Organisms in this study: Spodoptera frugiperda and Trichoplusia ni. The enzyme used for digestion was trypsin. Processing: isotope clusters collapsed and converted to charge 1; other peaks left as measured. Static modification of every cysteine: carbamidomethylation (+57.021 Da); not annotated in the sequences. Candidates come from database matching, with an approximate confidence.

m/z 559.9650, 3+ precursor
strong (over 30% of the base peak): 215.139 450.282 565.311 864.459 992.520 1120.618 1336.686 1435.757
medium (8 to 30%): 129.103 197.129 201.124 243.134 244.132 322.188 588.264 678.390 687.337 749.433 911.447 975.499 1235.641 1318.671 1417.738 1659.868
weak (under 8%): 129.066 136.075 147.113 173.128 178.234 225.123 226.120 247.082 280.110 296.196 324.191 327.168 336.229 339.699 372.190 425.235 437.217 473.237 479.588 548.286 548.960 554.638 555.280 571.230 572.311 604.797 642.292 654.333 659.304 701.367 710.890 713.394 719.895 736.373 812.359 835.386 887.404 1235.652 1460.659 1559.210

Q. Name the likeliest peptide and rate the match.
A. EIVTDKQDALDFRK
Conf.: 0.99
Close rivals: none in contention

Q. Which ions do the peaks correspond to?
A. y1 at 147.113 | y3 at 450.282 | y4 at 565.311 | y5 at 678.390 | y5^2+ at 339.699 | y6 at 749.433 | y7 at 864.459 | y8 at 992.520 | y9 at 1120.618 | y10 at 1235.641 | y11 at 1336.686 | y12 at 1435.757 | b2 at 243.134 | y1-H2O at 129.103 | y4-NH3 at 548.286 | y8-NH3 at 975.499 | y11-H2O at 1318.671 | y12-H2O at 1417.738 | b2-H2O at 225.123 | b3-H2O at 324.191 | b4-H2O at 425.235 | b8-H2O at 911.447 | a2 at 215.139 | int. VT-CO at 173.128 | int. VT at 201.124 | int. DK at 244.132 | int. DKQ at 372.190 | int. TDKQ at 473.237

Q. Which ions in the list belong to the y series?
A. y1, y3, y4, y5, y6, y7, y8, y9, y10, y11 and y12.

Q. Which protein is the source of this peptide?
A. Cyclin-dependent kinase 12 (LOC113492083, A0A7E5VA88, Trichoplusia ni), residues 564 to 577.

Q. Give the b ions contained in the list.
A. b2.

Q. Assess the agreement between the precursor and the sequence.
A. Taking 559.9651 as the calculated m/z, the error equals -0.1 ppm.